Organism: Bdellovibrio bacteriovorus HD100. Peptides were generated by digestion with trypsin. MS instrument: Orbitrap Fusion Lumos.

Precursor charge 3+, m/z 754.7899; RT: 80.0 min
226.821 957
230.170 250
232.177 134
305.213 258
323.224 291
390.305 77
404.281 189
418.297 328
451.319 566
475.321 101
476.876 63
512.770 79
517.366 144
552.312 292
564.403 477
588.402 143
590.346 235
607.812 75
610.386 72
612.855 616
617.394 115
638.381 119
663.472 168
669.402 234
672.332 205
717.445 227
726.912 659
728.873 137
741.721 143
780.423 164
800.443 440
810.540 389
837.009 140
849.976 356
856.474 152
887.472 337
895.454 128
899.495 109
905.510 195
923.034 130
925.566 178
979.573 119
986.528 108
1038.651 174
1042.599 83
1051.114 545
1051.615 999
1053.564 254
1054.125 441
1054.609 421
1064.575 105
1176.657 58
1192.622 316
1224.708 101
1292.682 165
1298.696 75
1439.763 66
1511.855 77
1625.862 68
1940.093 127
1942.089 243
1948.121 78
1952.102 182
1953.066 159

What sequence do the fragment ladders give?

The precursor sits at m/z 754.7899 with charge 3+, so the neutral mass is 2261.348 Da.

We read the y series from the C-terminus, starting from water plus a proton (19.018):
y1 451.319: +432.301 = K(+304.21)
y2 564.403: +113.084 = L/I
y3 663.472: +99.069 = V
y4 810.540: +147.068 = F
y5 925.566: +115.026 = D
y6 1038.651: +113.085 = L/I
Delta (MH+ - last y): 1223.70 = a gap that this step does not resolve

From the N-terminus, the b series, with one proton (1.007) as its origin:
b1 418.297: +417.290 = L/I with the terminal +304.21
b2 475.321: +57.024 = G
b3 590.346: +115.025 = D
b ion 1224.708: +634.362 = a gap that this step does not resolve

Combined: (+304.21)-LGD[gap 634.362]LDFVLK(+304.21). These steps give only the mass of each gap. L = Leu or Ile.

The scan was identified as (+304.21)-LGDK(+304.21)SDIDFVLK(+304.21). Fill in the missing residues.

634.362 Da is K(+304.21)SD, whose residues add up to 634.361.
Peptide mass: 2261.345 Da (calculated).

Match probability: 0.99
Peak labels: {"whole tag": 305.213, "a1": 390.305, "b1": 418.297, "y1": 451.319, "b2": 475.321, "y2": 564.403, "b3": 590.346, "b6 2+": 612.855, "y3": 663.472, "b7 2+": 669.402, "b8 2+": 726.912, "b9 2+": 800.443, "y4": 810.540, "y9 2+": 837.009, "b10 2+": 849.976, "y11 2+": 923.034, "y5": 925.566, "y6": 1038.651, "b6": 1224.708}
Apparently also in the isolation window: (+304.21)-VVNIASYQVSPNDVVSIR (3+), giving b3 617.394, y8 899.495, y9 986.528, b7 1051.615